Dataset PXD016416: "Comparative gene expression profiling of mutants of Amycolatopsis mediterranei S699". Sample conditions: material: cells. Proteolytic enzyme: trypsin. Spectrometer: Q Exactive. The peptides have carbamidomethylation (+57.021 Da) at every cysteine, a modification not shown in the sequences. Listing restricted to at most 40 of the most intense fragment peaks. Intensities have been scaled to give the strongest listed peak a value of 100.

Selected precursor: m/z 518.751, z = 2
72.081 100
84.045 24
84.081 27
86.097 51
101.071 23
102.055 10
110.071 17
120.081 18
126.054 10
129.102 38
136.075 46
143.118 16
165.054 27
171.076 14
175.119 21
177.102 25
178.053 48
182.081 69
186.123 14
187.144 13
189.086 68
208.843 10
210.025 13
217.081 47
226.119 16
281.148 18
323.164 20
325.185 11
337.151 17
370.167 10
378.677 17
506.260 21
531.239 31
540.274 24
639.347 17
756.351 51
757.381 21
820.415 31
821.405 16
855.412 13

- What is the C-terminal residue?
  Tyrosine, i.e. Y.

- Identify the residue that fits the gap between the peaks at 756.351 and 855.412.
  Observed difference: 99.061. Matching residue: valine (V). Residue mass: 99.068.

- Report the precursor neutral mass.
  1035.487 Da. Working: subtract the proton mass 1.00728 from the m/z, then multiply by 2.

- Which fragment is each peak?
  182.081 y1, 281.148 y2, 506.260 y4, 820.415 y7, 217.081 b2, 531.239 b5, 756.351 b7, 378.677 b7++, 855.412 b8, 370.167 b7-NH3++, 189.086 a2, 186.123 internal GK, 226.119 internal PQ, 325.185 internal PQV, 72.081 imm(V), 84.045 imm(E-H2O), 84.081 imm(K-NH3), 101.071 imm(Q), 102.055 imm(E), 136.075 imm(Y)

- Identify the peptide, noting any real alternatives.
  SEGKEPQVY (prob. 0.95)